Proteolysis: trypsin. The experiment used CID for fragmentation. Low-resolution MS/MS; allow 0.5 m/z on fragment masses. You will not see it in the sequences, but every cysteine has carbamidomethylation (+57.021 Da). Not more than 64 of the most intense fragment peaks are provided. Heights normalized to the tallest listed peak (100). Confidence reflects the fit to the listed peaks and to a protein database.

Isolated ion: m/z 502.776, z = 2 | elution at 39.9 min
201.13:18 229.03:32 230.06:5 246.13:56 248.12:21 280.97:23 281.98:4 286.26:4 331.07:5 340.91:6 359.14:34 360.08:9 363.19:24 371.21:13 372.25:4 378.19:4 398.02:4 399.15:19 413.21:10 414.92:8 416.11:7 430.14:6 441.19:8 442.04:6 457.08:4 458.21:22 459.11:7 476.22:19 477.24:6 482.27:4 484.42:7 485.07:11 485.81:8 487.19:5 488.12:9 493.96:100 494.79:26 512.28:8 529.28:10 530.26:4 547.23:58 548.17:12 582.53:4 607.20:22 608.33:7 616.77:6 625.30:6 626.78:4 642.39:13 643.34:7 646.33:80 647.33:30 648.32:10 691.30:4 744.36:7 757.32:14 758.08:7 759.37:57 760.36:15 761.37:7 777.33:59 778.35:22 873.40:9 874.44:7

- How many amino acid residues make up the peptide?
  The peptide has 9 residues.

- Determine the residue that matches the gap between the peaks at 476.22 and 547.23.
  The two peaks differ by 71.01; this matches alanine (A), residue mass 71.04.

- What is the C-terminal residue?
  Lysine, written K.

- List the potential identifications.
  1) MNIVAIDTK | very high, 99%

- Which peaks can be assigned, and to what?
  y2	248.12
y3	363.19
y4	476.22
y5	547.23
y6	646.33
y7	759.37
y8	873.40
b2	246.13
b3	359.14
b4	458.21
b5	529.28
b6	642.39
b7	757.32
b2-NH3	229.03
b4-NH3	441.19
b5-NH3	512.28
b6-NH3	625.30
a3	331.07
precursor-H2O(2+)	493.96
b3 M+1	360.08
y4 M+1	477.24
y5 M+1	548.17
y6 M+1	647.33
y7 M+1	760.36

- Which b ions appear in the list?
  b2, b3, b4, b5, b6 and b7.

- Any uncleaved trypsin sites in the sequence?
  Count: 0.

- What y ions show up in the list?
  y2, y3, y4, y5, y6, y7 and y8.

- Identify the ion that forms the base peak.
  The annotation at m/z 493.96 is precursor-H2O(2+), which stands for the whole peptide after loss of water.